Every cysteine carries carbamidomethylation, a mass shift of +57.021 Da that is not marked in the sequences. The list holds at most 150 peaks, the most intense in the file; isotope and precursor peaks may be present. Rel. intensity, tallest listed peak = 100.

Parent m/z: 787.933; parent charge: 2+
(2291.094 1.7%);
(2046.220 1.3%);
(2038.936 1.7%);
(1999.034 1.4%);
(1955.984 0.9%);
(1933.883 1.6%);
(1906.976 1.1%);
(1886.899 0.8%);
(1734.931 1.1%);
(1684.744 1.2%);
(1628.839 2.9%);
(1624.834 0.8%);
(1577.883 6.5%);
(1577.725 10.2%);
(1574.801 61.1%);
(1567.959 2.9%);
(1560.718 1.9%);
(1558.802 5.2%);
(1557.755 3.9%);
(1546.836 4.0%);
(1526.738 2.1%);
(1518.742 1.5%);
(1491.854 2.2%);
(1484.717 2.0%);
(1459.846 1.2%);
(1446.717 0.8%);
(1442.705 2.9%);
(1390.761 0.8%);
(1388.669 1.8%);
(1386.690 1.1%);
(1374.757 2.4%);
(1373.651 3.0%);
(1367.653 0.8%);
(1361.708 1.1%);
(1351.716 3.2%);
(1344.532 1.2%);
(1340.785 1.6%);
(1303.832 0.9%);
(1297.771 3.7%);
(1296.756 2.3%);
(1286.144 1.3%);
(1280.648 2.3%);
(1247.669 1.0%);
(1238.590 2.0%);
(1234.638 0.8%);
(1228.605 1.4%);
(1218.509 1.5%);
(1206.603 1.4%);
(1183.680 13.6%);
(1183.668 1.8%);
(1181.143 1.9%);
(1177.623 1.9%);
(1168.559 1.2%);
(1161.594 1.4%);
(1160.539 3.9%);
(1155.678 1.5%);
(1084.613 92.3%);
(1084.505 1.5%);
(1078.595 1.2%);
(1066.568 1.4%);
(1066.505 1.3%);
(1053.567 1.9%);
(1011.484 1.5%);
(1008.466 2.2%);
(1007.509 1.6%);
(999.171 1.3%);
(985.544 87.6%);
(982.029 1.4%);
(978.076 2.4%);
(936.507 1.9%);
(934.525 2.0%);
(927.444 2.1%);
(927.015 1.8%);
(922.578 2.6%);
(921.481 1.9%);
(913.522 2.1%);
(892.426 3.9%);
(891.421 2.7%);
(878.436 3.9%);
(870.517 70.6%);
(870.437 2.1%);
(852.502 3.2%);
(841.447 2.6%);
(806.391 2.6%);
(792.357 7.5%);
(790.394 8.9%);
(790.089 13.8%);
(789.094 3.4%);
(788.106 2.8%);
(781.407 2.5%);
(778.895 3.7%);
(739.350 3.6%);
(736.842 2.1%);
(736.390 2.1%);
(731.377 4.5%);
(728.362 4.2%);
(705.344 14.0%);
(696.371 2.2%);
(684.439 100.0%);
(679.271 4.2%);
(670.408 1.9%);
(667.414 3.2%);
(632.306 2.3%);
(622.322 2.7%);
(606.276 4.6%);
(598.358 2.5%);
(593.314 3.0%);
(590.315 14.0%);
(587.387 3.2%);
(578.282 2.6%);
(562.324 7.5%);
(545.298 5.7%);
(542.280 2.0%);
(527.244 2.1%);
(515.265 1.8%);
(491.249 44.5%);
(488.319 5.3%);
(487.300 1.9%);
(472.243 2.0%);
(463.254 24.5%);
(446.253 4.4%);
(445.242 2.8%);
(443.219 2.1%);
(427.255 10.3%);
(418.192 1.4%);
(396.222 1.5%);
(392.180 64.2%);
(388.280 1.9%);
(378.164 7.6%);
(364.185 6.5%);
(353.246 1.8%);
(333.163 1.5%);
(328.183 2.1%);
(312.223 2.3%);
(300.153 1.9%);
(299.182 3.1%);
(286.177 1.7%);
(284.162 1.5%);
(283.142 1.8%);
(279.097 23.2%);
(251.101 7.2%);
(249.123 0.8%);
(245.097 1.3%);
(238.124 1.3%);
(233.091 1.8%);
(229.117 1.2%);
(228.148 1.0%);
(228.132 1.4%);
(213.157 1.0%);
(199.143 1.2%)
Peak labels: 488.32 y4, 587.39 y5, 684.44 y6, 870.52 y7, 985.54 y8, 1084.61 y9, 1183.68 y10, 1296.76 y11, 279.10 b2, 392.18 b3, 491.25 b4, 590.32 b5, 705.34 b6, 891.42 b7, 667.41 y6-NH3, 852.50 y7-H2O, 251.10 a2, 364.19 a3, 463.25 a4, 562.32 a5, 199.14 VV internal, 213.16 LV internal, 229.12 DL internal, 328.18 DLV internal, 427.26 DLVV internal
Candidate sequences: {"YDLVVDWPVTLVR": 0.99}
Modifications: none
Monoisotopic mass: 1573.8504 Da
Intensity explained: 62%
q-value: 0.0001
Organism: Mus musculus
Neutral mass: 1573.851 Da
Termini: one end was not made by the enzyme

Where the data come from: The material is from Mus musculus. Recorded for this sample: treatment: proximity-dependent biotinylation of Lima1 interactors; extract: anti-biotin antibody enrichment of biotinylated peptides. The digesting enzyme was trypsin. Acquired on timsTOF Pro. The peak lists were processed by MaxQuant, which moves fragments of known charge to their 1+ m/z.